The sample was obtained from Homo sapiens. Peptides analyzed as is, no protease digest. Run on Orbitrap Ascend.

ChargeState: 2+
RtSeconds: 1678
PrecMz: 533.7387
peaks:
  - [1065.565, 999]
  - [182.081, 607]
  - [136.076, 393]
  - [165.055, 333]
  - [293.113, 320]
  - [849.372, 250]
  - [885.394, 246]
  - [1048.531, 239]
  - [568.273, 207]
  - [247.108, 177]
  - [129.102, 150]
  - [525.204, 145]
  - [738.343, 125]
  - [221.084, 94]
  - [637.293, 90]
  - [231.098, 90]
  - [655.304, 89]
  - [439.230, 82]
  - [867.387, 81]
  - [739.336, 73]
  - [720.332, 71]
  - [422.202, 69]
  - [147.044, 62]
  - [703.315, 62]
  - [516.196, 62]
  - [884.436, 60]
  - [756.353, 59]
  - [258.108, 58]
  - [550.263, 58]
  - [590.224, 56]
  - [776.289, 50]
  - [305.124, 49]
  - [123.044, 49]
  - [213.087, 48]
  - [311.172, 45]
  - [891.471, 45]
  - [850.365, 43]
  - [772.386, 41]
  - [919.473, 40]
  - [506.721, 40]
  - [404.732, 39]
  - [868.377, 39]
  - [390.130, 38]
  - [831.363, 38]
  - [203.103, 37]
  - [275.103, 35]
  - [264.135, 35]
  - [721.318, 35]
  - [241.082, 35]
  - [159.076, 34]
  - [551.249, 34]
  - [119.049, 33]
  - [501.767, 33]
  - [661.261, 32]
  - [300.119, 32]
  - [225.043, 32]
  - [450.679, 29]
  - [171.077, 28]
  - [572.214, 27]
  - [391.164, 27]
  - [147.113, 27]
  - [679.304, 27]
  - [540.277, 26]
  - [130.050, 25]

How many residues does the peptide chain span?
The peptide is 9 residues long.

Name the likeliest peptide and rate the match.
{"(-17.03)-QAKQESTEY": "very high, 99%"}

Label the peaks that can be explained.
y1 = 182.081; b3 = 311.172; b4 = 439.230; b5 = 568.273; b6 = 655.304; b7 = 756.353; b8 = 885.394; y2-H2O = 293.113; b4-NH3 = 422.202; b5-H2O = 550.263; b5-NH3 = 551.249; b6-H2O = 637.293; b7-H2O = 738.343; b8-H2O = 867.387; b8-NH3 = 868.377; a5 = 540.277; Imm-Y = 136.076

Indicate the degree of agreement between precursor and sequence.
The calculated value is m/z 533.7380, and the resulting error is +1.3 ppm.

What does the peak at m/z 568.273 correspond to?
Peak m/z 568.273 -> b5: the first 5 residues (QAKQE), charge 1+.

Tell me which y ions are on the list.
y1.